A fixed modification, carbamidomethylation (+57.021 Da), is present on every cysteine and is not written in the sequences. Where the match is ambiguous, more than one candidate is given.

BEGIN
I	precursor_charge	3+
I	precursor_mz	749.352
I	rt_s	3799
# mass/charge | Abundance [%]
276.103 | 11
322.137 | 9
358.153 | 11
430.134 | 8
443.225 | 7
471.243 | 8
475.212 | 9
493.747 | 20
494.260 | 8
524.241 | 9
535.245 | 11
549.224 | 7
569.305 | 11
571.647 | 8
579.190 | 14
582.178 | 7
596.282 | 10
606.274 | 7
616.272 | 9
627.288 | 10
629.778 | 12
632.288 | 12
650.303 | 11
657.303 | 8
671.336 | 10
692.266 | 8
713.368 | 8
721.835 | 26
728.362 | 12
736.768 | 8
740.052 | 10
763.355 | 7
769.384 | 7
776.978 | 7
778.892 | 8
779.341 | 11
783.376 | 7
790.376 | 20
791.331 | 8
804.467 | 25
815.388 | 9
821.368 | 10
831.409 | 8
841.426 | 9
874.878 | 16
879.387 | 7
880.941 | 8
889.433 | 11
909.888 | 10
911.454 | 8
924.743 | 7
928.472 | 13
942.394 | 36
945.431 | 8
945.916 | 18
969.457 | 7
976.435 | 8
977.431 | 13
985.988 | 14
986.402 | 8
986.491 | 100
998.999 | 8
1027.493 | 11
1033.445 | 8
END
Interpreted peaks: 276.10 [b3] | 493.75 [y8^2+] | 579.19 [b6] | 671.34 [y12^2+] | 692.27 [b7] | 728.36 [y13^2+] | 769.38 [y14-NH3^2+] | 790.38 [y6] | 791.33 [b8] | 889.43 [y7] | 928.47 [y17^2+] | 969.46 [y8-NH3] | 976.44 [b10] | 985.99 [y18^2+] | 986.49 [y8] | 1033.45 [b11]
Suggested sequence: SGMDMGIVNAGNLPVYDDIHK - confident, 99%
PTMs: none
Theoretical neutral mass: 2245.0507 Da
Matched intensity: 35%
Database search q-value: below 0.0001
Protein: Methionine synthase (MTR, Q99707)
Position in protein: 605-625
Precursor neutral mass: 2245.034 Da

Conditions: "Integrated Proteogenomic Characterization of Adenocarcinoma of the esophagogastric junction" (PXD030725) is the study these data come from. The sample material stems from Homo sapiens. Sample details: material: esophagogastric junction tissue. The proteins were cleaved with trypsin. Instrument used: autoflex.